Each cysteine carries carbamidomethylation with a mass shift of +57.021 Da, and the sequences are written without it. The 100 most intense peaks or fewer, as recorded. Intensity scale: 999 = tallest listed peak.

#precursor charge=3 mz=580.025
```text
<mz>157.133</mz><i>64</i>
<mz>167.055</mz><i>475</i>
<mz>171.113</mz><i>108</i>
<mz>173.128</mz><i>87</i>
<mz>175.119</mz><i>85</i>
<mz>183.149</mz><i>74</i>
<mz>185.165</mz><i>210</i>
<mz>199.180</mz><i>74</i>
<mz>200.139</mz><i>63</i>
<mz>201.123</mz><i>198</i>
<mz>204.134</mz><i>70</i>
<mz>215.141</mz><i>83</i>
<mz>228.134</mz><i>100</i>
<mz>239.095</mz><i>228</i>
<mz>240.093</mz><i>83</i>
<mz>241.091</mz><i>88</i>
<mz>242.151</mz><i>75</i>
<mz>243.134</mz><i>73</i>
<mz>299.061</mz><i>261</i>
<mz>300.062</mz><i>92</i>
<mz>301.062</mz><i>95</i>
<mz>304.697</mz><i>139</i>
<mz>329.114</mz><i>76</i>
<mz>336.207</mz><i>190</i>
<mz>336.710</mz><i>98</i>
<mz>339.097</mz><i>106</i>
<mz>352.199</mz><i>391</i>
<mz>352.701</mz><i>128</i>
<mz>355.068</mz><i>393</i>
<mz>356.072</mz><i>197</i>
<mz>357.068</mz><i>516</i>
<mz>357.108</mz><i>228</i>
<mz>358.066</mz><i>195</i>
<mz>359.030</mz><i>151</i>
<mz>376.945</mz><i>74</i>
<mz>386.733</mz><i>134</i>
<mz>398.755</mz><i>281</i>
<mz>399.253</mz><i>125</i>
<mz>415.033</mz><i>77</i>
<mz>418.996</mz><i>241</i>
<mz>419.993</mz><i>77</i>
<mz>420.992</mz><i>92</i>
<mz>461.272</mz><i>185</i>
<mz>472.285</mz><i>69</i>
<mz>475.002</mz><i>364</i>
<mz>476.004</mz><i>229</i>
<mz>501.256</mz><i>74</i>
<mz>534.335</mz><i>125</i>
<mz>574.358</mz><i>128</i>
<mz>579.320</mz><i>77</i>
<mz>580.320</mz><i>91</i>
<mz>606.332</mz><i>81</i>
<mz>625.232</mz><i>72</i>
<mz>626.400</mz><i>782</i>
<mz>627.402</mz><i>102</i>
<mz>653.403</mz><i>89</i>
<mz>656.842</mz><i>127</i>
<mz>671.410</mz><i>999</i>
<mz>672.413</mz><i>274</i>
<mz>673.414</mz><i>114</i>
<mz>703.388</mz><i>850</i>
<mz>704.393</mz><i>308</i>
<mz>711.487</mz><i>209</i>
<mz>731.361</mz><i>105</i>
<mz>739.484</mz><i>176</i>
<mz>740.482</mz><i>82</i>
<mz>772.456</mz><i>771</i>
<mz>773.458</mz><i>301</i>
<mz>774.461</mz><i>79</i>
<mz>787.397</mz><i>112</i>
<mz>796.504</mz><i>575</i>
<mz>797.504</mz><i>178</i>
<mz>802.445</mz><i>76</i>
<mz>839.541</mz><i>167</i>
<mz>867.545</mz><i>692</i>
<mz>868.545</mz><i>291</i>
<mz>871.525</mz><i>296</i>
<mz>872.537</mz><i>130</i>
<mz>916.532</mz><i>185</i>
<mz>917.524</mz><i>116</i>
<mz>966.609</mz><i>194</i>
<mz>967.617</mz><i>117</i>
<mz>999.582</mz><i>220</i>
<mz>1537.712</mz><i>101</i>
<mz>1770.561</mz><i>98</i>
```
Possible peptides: {"RVVITGIGAVTPLGTGVK": "good"}
Calculated monoisotopic mass: 1737.0513 Da
Observed mass: 1737.053 Da
Stretches of unproven order: R1-G6, G14-K18
Fragment matches:
internal-GI	171.113
internal-VT-CO	173.128
internal-VT	201.123
internal-IT	215.141
internal-GIG	228.134
internal-IGA	242.151
b6-H2O++	304.697
y7++	336.207
y7++ M+1	336.710
y8++	386.733
b8++	398.755
b8++ M+1	399.253
y5	461.272
b11++	534.335
y6	574.358
b6	626.400
b6 M+1	627.402
y7-H2O	653.403
y7	671.410
y7 M+1	672.413
y7 M+2	673.414
a7	711.487
b7	739.484
b7 M+1	740.482
y8	772.456
y8 M+1	773.458
y8 M+2	774.461
b8	796.504
b8 M+1	797.504
b9	867.545
b9 M+1	868.545
y9	871.525
b10	966.609
b10 M+1	967.617
y11	999.582

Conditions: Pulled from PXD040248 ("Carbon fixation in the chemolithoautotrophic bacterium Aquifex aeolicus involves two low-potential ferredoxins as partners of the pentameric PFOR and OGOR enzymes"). The biological material was derived from Aquifex aeolicus. Sample details: strain: VF5; material: cells; medium: SME mineral medium with H2/CO2 and thiosulfate; time: late exponential phase; extract: soluble fraction. Proteins were proteolysed with trypsin. Instrument used: Q Exactive. Fragmentation used: HCD.